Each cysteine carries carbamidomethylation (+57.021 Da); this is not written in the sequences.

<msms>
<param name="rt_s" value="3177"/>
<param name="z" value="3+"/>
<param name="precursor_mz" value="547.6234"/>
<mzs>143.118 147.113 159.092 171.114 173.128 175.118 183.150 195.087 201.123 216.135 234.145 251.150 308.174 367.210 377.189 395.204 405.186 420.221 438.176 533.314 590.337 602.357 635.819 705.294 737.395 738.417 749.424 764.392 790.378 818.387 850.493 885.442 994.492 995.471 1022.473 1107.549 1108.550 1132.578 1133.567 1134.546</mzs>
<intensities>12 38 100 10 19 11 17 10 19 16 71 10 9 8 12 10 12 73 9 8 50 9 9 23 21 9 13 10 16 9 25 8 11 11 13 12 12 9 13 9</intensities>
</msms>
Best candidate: LSGLHGQ[-17.0265]DLFGIWSK (moderate)
Observed mass: 1639.848 Da
Peak identities: 143.12 -> internal GL-CO, 147.11 -> y1, 159.09 -> immonium W, 171.11 -> internal GL, 173.13 -> a2, 195.09 -> internal HG, 201.12 -> b2, 216.14 -> y2-H2O, 234.15 -> y2, 251.15 -> internal LH, 308.17 -> internal GLH, 395.20 -> internal SGLH, 420.22 -> y3, 533.31 -> y4, 590.34 -> y5, 635.82 -> y11²⁺, 737.40 -> y6, 764.39 -> y14²⁺, 850.49 -> y7, 1108.55 -> b11, 1133.57 -> y10

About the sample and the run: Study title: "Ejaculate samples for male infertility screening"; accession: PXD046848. Organism of origin: Homo sapiens. Sample details: material: whole ejaculate; clinical group: healthy normozoospermic fertile. The digest was prepared with trypsin. Recorded on Q Exactive HF.